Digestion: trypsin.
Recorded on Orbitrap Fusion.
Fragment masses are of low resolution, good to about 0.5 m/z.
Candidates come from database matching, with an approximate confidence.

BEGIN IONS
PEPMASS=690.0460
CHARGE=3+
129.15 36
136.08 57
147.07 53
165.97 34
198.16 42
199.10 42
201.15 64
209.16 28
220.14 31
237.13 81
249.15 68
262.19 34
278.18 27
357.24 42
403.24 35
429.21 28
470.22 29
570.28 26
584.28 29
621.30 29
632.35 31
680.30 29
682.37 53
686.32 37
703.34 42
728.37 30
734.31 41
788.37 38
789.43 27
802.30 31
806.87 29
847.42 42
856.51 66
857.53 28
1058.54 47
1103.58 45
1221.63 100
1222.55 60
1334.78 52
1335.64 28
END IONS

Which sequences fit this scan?
* VHGPTELIYSDFRPVPLK | 99%

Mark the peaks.
129.15 y1-H2O+ | 136.08 imm(Y) | 147.07 y1+ | 209.16 a2+ | 237.13 b2+ | 357.24 y3+ | 429.21 y7++ | 621.30 b6+ | 680.30 b12++ | 734.31 b7+ | 806.87 b14++ | 847.42 b8+ | 856.51 y7+ | 857.53 y7+ isotope | 1058.54 y9+ | 1221.63 y10+ | 1222.55 y10+ isotope | 1334.78 y11+ | 1335.64 y11+ isotope

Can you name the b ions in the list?
b2, b6, b7, b8, b12 and b14.